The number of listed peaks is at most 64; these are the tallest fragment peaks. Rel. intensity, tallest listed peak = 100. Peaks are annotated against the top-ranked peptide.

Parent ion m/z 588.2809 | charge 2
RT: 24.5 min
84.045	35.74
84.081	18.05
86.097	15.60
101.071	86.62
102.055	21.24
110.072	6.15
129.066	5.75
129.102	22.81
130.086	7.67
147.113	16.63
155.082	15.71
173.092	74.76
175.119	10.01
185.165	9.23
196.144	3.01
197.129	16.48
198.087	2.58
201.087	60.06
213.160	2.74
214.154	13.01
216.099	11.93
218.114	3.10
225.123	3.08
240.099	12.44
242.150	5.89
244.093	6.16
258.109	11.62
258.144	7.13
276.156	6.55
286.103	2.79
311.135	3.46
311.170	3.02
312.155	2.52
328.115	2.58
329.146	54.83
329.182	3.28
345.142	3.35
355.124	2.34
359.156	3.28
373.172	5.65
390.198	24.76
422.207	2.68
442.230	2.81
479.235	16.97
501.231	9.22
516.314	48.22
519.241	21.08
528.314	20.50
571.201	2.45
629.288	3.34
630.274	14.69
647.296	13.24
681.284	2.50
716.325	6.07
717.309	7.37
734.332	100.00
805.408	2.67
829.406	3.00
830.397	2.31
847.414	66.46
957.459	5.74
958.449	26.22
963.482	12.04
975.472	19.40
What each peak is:
* 84.045 = E-H2O immonium
* 84.081 = K-NH3 immonium
* 86.097 = L/I immonium
* 101.071 = Q immonium
* 102.055 = E immonium
* 129.102 = y1-H2O+
* 130.086 = y1-NH3+
* 147.113 = y1+
* 173.092 = a2+
* 198.087 = SQ-H2O internal
* 201.087 = b2+
* 214.154 = QL-CO internal
* 216.099 = SQ internal
* 240.099 = EQ-H2O internal
* 242.150 = QL internal
* 244.093 = EN internal
* 258.109 = EQ internal
* 258.144 = y2-H2O+
* 276.156 = y2+
* 311.135 = b3-H2O+
* 311.170 = QLS-H2O internal
* 329.146 = b3+
* 329.182 = QLS internal
* 345.142 = SQE internal
* 359.156 = y6-NH3++
* 373.172 = y3-NH3+
* 390.198 = y3+
* 442.230 = b4+
* 479.235 = y8-H2O++
* 501.231 = y4-H2O+
* 519.241 = y4+
* 629.288 = y5-H2O+
* 630.274 = y5-NH3+
* 647.296 = y5+
* 716.325 = y6-H2O+
* 717.309 = y6-NH3+
* 734.332 = y6+
* 829.406 = y7-H2O+
* 847.414 = y7+
* 957.459 = y8-H2O+
* 958.449 = y8-NH3+
* 975.472 = y8+
Sequences that fit:
- AEQLSQENEK - high, 99%
Modified residues: none
Elemental formula: C47H78N14O21
Cleavages seen: 8 of 9
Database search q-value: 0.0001
Protein: Cytospin-B (Specc1, Q5SXY1)
Protein positions: 432-441
Species: Mus musculus
Order taken from the database: A1-E2

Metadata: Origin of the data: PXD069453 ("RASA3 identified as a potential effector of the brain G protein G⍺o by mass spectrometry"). Source organism: Mus musculus. Sample details: material: whole brain lysate immunoprecipitate; treatment: control IgG IP; extract: gel plug in-gel tryptic digest. Digest: trypsin. MS/MS acquired on Q Exactive Plus.